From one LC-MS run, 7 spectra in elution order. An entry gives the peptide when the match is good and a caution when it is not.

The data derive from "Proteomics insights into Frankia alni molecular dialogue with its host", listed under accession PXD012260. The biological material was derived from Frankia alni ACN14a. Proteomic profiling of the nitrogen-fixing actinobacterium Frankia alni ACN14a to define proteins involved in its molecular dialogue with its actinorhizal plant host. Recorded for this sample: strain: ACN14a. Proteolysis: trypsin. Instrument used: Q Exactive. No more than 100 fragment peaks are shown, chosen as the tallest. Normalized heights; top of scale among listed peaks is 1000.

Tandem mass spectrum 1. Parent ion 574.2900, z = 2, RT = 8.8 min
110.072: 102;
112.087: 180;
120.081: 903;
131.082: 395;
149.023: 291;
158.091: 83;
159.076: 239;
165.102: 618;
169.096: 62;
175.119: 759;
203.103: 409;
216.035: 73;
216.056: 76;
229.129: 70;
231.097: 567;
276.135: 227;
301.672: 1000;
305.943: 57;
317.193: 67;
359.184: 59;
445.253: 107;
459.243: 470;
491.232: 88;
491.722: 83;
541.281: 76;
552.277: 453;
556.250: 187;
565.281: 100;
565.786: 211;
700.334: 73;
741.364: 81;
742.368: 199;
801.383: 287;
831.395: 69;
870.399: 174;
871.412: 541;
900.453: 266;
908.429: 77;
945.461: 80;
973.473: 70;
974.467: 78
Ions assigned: none
Interpretation: no confident match
Observed mass: 1146.565 Da

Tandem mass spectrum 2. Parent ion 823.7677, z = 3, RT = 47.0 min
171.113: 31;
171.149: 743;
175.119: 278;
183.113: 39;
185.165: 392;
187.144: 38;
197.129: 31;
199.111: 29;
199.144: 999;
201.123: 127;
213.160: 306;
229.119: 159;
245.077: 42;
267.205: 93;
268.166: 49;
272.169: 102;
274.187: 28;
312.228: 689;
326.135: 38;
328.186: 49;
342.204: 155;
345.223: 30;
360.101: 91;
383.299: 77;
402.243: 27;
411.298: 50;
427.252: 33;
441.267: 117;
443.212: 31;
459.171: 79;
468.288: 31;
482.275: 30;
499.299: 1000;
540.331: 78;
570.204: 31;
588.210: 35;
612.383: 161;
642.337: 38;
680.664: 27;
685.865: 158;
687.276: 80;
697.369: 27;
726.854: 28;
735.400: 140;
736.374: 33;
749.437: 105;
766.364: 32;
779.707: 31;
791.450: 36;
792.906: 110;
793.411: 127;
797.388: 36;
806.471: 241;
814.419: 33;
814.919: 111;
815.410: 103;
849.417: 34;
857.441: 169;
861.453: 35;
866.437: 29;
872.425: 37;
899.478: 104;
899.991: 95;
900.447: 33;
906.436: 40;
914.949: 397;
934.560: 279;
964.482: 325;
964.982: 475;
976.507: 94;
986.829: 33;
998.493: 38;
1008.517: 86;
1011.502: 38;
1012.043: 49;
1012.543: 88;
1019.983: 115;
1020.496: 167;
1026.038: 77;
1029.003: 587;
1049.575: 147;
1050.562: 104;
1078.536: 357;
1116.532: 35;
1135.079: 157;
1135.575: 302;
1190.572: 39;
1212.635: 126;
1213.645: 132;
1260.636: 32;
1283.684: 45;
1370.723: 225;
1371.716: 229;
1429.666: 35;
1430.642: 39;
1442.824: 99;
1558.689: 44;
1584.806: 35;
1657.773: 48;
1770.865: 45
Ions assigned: none
Interpretation: none found
Observed mass: 2468.281 Da
Part of the spectrum fits: VVLVEVDEDVSAYDKGHIPGAVR [z=3] - y1 at 175.119, b2 at 199.144, y2 at 274.187, b3 at 312.228, y3 at 345.223, y4 at 402.243, b4 at 411.298, y5 at 499.299, y6 at 612.383, y7 at 749.437, y9 at 934.560, y12 at 1283.684, y13 at 1370.723, y15 at 1584.806

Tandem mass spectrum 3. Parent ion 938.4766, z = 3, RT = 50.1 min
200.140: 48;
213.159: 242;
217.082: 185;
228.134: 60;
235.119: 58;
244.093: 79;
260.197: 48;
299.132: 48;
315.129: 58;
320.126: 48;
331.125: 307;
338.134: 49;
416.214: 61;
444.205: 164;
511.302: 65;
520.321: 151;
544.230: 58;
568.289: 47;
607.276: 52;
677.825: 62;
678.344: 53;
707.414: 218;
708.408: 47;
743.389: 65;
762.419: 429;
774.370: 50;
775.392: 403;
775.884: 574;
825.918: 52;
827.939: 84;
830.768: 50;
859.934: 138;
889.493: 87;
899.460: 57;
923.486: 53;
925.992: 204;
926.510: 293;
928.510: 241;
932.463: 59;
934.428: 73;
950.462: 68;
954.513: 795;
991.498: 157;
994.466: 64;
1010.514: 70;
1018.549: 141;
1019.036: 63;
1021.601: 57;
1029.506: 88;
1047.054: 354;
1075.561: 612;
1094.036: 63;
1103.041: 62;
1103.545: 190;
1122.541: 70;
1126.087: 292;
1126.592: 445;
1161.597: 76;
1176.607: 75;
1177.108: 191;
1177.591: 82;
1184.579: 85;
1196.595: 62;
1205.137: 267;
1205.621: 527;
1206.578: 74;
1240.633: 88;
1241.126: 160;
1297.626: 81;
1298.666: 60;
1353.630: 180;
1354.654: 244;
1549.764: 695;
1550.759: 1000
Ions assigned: none
Interpretation: unassigned
Observed mass: 2812.408 Da

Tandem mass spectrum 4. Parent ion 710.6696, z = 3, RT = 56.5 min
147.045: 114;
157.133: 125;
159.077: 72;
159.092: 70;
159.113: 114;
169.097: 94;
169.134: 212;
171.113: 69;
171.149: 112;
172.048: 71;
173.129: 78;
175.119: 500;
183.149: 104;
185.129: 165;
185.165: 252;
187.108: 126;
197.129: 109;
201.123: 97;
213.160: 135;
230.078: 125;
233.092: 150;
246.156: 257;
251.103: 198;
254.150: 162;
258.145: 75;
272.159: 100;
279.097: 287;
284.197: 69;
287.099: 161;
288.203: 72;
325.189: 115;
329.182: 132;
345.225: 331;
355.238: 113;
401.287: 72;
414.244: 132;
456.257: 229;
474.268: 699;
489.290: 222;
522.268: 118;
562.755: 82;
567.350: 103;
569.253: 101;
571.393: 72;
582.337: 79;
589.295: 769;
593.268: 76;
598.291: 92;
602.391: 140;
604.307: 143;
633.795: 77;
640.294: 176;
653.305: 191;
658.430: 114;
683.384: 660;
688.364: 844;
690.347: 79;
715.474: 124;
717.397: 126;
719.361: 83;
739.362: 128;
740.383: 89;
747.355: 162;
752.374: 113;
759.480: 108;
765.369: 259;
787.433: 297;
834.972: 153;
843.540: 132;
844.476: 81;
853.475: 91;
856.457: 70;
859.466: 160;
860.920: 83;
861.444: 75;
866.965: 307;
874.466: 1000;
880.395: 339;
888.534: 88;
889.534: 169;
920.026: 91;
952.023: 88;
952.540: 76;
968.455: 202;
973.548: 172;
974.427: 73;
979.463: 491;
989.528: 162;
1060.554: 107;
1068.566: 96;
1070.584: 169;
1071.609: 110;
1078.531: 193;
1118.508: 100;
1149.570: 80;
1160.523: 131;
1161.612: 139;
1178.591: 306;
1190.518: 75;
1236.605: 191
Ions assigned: none
Interpretation: none found
Observed mass: 2128.987 Da

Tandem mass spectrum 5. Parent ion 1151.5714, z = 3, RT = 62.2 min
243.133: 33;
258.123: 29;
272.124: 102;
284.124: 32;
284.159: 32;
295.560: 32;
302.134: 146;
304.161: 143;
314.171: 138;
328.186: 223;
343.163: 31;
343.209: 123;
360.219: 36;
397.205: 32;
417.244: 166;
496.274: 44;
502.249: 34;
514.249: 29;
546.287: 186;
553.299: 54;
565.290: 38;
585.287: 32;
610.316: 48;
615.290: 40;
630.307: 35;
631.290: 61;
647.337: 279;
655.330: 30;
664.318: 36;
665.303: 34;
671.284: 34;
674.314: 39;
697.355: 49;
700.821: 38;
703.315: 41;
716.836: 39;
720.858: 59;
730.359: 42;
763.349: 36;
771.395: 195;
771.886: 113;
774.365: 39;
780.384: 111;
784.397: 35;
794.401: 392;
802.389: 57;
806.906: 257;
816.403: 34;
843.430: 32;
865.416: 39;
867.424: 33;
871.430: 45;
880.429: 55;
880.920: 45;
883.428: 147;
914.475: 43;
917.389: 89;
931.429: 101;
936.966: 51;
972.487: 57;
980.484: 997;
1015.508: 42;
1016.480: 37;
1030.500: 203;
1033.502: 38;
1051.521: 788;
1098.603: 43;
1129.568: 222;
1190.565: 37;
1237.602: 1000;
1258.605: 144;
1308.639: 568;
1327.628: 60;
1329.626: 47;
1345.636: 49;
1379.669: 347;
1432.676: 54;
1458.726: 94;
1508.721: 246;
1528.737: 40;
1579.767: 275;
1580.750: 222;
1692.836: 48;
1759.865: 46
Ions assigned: none
Interpretation: no confident match
Observed mass: 3451.692 Da

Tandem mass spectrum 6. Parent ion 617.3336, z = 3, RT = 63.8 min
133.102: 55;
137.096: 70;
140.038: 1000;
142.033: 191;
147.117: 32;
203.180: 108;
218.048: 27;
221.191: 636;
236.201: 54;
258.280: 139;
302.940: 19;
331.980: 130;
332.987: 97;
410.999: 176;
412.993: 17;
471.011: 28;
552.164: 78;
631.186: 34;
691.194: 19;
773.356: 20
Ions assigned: none
Interpretation: no confident match
Observed mass: 1848.979 Da

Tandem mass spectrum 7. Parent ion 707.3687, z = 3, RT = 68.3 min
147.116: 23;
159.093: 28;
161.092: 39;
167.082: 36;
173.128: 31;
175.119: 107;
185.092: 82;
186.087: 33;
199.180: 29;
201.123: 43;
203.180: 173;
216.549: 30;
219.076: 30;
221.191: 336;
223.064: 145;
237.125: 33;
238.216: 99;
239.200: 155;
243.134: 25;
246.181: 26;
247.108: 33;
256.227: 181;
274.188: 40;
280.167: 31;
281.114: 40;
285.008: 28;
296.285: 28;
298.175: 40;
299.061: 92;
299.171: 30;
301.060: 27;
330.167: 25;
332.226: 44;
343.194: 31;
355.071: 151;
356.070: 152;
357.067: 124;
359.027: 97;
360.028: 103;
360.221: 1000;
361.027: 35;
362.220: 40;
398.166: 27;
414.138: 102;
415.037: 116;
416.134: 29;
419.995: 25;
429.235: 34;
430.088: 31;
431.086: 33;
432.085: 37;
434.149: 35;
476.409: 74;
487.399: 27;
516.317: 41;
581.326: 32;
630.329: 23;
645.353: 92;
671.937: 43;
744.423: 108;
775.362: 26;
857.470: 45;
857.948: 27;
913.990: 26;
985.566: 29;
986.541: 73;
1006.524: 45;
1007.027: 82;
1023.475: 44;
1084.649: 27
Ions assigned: none
Interpretation: no reliable match
Observed mass: 2119.084 Da